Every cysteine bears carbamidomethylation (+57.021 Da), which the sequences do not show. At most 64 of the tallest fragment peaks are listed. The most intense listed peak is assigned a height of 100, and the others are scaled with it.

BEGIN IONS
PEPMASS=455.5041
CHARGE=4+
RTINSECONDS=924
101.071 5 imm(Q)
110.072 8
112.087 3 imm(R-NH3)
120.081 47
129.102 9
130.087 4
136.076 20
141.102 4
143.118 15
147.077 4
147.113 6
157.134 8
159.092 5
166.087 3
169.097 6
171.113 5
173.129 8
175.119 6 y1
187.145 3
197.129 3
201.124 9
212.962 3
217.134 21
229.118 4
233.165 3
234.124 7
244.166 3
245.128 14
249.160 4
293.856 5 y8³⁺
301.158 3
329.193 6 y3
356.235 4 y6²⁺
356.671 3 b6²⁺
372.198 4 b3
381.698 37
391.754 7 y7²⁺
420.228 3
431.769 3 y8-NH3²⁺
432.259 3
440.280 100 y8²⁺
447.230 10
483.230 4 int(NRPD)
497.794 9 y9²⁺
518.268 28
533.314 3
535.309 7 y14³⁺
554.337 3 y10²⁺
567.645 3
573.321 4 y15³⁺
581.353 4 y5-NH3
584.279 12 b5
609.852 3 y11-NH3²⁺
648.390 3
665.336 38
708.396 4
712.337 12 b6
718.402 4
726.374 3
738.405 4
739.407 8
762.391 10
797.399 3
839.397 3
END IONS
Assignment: TNRPDQIDPAILRPGR (0.99)
Modifications: none; From protein: Cell division control protein 48 (CDC48, P25694); Position in protein: 633-648; Observed mass: 1817.987 Da; Cleavage: one end was not made by the enzyme

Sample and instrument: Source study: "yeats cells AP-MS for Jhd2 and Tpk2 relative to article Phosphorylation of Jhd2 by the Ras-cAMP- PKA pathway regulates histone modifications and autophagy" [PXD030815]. Sample from Saccharomyces cerevisiae. Sample details: material: affinity-purified protein complexes from cell lysate; medium: YPD rich medium; time: grown to OD600 1.0; extract: anti-FLAG or IgG bead affinity purification, on-bead trypsin digest. Digested with trypsin. MS/MS on Q Exactive HF, fragmentation by HCD.